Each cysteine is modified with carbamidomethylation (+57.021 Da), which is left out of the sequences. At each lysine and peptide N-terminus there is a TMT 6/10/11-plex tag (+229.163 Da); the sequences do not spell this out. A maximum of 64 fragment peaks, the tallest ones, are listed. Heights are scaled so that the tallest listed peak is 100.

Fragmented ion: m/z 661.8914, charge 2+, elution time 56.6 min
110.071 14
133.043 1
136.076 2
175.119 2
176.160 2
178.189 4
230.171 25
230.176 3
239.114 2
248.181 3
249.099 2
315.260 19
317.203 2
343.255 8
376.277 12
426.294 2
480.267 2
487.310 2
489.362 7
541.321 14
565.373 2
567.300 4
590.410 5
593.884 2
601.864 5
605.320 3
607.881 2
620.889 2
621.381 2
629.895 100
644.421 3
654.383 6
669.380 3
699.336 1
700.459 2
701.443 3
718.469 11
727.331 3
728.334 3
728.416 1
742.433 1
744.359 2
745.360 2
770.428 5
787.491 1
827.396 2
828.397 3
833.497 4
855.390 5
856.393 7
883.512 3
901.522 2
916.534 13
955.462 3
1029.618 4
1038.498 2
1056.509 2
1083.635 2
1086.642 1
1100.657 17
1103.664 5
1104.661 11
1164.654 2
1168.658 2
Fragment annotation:
376.277 → y1+
489.362 → y2+
590.410 → y3+
718.469 → y4+
833.497 → y5+
343.255 → b1+
605.320 → b3+
700.459 → y4-H2O+
701.443 → y4-NH3+
916.534 → y6-CH4SO+
426.294 → b2-CH4SO+
541.321 → b3-CH4SO+
669.380 → b4-CH4SO+
770.428 → b5-CH4SO+
883.512 → b6-CH4SO+
315.260 → a1+
629.895 → precursor-CH4SO++
230.171 → intact tag
Top candidate: IM[Oxidation]DQTLK (prob. 99%)
Modifications: oxidation on M2 | Molecular formula: C52[13C]8H105N11[15N]2O17S | Mass error: +0.1 ppm | Intensity explained: 61% | Bond coverage: 6 of 6 | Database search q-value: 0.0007 | Residues the ladder does not order: none

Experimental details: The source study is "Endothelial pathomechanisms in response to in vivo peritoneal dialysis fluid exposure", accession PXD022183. organism=Homo sapiens. Proteolytic enzyme: trypsin. The instrument in this experiment was Q Exactive; ions were fragmented by HCD.